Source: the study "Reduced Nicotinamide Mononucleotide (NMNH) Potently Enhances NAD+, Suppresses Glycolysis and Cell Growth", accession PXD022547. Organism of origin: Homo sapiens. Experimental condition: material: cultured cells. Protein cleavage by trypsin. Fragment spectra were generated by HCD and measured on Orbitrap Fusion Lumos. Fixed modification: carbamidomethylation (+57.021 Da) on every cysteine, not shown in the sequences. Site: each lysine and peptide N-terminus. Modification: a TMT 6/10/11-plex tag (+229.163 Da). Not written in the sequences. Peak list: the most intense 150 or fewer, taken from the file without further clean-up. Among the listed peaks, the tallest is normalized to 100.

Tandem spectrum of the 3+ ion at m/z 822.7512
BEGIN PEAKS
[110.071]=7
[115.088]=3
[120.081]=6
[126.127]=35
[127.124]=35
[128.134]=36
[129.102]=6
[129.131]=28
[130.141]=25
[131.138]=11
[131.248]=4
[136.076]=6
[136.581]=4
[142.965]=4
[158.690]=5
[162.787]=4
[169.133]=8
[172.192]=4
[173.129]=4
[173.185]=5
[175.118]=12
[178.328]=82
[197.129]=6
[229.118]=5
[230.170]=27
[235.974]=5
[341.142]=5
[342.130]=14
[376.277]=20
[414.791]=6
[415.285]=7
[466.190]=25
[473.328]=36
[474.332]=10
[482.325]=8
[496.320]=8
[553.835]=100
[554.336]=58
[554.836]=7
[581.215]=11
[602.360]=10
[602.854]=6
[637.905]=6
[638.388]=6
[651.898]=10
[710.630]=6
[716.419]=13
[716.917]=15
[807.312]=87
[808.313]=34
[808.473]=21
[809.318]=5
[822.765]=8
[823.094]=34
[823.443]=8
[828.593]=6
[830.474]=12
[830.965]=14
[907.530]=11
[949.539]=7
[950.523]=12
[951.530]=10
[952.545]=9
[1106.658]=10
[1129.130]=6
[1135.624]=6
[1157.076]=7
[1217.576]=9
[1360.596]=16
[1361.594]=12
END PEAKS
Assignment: AKLGYDPVELDPEDMCR
P(correct): 0.99
Mods: only the fixed ones
Monoisotopic mass: 2465.2336 Da
Precursor error: -0.8 ppm
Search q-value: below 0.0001
Protein match: DNA polymerase epsilon catalytic subunit A (POLE, Q07864)
Residues: 430-446
Species: Homo sapiens
Neutral mass: 2465.232 Da
Residues whose order the peaks leave open: A1-G4, L10-D11, P12-E13, M15-C16
Interpreted peaks: 126.127 = tag reporter, 127.124 = tag reporter, 128.134 = tag reporter, 129.131 = tag reporter, 130.141 = tag reporter, 131.138 = tag reporter, 136.076 = imm(Y), 169.133 = int(PV-CO), 175.118 = y1, 197.129 = int(PV), 229.118 = int(VE), 230.170 = tag ion, 342.130 = int(DPE), 414.791 = b4²⁺, 466.190 = y3, 496.320 = b5²⁺, 553.835 = b6²⁺, 554.336 = b6²⁺ M+1, 554.836 = b6²⁺ M+2, 581.215 = y4, 602.360 = b7²⁺, 651.898 = b8²⁺, 716.419 = b9²⁺, 716.917 = b9²⁺ M+1, 807.312 = y6, 808.313 = y6 M+1, 809.318 = y6 M+2, 830.474 = b11²⁺, 1106.658 = b6, 1360.596 = y11, 1361.594 = y11 M+1